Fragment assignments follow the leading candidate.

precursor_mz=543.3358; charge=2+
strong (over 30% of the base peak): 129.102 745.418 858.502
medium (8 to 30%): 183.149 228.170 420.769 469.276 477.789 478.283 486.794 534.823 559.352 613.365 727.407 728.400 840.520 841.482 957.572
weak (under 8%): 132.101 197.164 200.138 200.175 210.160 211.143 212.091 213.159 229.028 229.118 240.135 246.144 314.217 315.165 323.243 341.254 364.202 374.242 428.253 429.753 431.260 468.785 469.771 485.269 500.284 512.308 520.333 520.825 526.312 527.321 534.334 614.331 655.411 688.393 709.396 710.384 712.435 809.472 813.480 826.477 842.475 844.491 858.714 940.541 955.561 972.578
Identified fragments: 132.101 y1, 246.144 y2, 374.242 y3, 431.260 y4, 559.352 y5, 688.393 y6, 745.418 y7, 858.502 y8, 429.753 y8^2, 957.572 y9, 228.170 b2, 341.254 b3, 527.321 b5, 655.411 b6, 712.435 b7, 840.520 b8, 420.769 b8^2, 477.789 b9^2, 229.118 y2-NH3, 727.407 y7-H2O, 728.400 y7-NH3, 364.202 y7-H2O^2, 841.482 y8-NH3, 940.541 y9-NH3, 210.160 b2-H2O, 211.143 b2-NH3, 323.243 b3-H2O, 468.785 b9-H2O^2, 469.276 b9-NH3^2, 200.175 a2, 534.334 precursor-H2O^2, 534.823 precursor-NH3^2, 213.159 int. VL, 314.217 int. KGK, 315.165 int. GEK
Best match: KVLGEKGKNI - 0.99
Mods: none; Elemental formula: C48H88N14O14; Calculated monoisotopic mass: 1084.6604 Da; Mass error: -3.1 ppm; Protein: Pyruvate kinase PKM (PKM, P14618); Position in protein: 256-265; Neutral mass: 1084.657 Da; Order not fixed by the main ion series: none

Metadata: The sample originates from Homo sapiens. Recorded for this sample: material: frontal cortex; clinical group: Alzheimer's disease. The proteins were cleaved with Lys-N. Spectra from Orbitrap Eclipse, fragmentation method HCD.